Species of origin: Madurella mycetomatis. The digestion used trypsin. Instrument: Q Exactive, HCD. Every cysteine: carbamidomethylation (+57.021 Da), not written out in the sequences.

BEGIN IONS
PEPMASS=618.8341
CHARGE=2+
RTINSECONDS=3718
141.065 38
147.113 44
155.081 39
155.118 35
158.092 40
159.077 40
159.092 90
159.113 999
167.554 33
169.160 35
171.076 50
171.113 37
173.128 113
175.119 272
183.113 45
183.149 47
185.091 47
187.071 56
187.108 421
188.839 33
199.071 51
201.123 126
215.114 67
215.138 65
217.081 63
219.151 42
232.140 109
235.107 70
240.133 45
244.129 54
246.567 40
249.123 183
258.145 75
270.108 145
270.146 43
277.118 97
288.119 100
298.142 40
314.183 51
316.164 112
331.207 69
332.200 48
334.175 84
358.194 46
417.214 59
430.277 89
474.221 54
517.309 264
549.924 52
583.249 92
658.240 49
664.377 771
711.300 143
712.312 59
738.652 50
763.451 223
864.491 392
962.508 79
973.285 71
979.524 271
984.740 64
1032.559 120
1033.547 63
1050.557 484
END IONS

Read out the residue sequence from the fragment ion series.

The precursor m/z of 618.8341 at charge 2+ translates to a neutral mass of 1235.654 Da.

We read the y series from the C-terminus, starting from water plus a proton (19.018):
y1 175.119: +156.101 = R
y2 232.140: +57.021 = G
y3 331.207: +99.067 = V
y4 430.277: +99.070 = V
y5 517.309: +87.032 = S
y6 664.377: +147.068 = F
y7 763.451: +99.074 = V
y8 864.491: +101.040 = T
y9 979.524: +115.033 = D
y10 1050.557: +71.033 = A
Delta mass, final y ion to intact peptide (MH+): 186.10 = a gap consistent with S + V

b ladder from the N-terminus, baseline proton = 1.007:
b2 187.108: +186.101 = a gap consistent with S + V
b3 258.145: +71.037 = A
b5 474.221: +216.076 = a gap consistent with D + T, or E + S

Sequence with mass gaps: <186.101>ADTVFSVVGR.

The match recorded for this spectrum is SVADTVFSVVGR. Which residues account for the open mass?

SV weighs 186.100, for the gap of 186.101.
Whole peptide: calculated 1235.651 Da, measured 1235.654.

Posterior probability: 0.99
Interpreted peaks:
a2	159.113
y6	664.377
y10	1050.557
b2	187.108
y8	864.491
y1	175.119
y9	979.524
y5	517.309
y7	763.451
internal ADT-H2O	270.108
internal TV	201.123
internal TV-CO	173.128
internal VFS-H2O	316.164
y2	232.140
internal ADT	288.119
y4	430.277
internal VFS	334.175
b3	258.145
internal FS	235.107
y3	331.207
y2-NH3	215.114
internal DT	217.081
internal AD	187.071
b5	474.221
internal DT-H2O	199.071
y3-NH3	314.183
b3-H2O	240.133
internal TV-H2O	183.113
internal AD-CO	159.077
y1-NH3	158.092
internal VA	171.113